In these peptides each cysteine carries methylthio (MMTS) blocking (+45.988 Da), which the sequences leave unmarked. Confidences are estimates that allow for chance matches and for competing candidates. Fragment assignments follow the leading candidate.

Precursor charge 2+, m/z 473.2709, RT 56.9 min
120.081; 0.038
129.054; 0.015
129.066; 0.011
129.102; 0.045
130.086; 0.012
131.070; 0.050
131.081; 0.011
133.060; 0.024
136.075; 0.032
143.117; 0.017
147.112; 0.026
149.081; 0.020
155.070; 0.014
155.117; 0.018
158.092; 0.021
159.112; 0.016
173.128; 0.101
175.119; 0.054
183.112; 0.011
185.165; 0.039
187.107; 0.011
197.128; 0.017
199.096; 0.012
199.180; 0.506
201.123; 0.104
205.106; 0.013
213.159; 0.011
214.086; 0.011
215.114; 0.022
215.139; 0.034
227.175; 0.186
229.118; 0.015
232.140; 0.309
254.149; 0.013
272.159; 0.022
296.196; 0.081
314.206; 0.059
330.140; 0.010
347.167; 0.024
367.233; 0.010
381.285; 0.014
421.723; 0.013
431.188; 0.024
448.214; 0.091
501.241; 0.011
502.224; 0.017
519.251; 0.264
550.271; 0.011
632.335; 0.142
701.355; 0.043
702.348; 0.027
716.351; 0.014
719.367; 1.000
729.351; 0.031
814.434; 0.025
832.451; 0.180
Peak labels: 175.119 (y1 +R), 232.140 (y2 +G), 347.167 (y3 +D), 448.214 (y4 +T), 519.251 (y5 +A), 632.335 (y6 +L), 719.367 (y7 +S), 832.451 (y8 +L), 227.175 (b2 +IL), 314.206 (b3 +S), 158.092 (y1-NH3), 215.114 (y2-NH3), 330.140 (y3-NH3), 431.188 (y4-NH3), 501.241 (y5-H2O), 502.224 (y5-NH3), 701.355 (y7-H2O), 814.434 (y8-H2O), 296.196 (b3-H2O), 199.180 (a2), 173.128 (int. LS-CO), 183.112 (int. LS-H2O), 201.123 (int. LS), 254.149 (int. SLA-H2O), 272.159 (int. SLA)
Top candidate: ILSLATDGR
ID confidence: 99%
Next best: nothing close
Chemical formula: C40H72N12O14
Calculated monoisotopic mass: 944.5291 Da
Intensity explained: 84%
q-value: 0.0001
Protein: Casein kinase II subunit beta (AXG93_1817s1030, A0A176VJX7)
Protein positions: 6-14
Neutral mass: 944.527 Da
Order not shown by the fragments: none

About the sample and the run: Species sampled: Marchantia polymorpha. Protein cleavage by trypsin. Which instrument and fragmentation? Orbitrap Exploris 480 and HCD.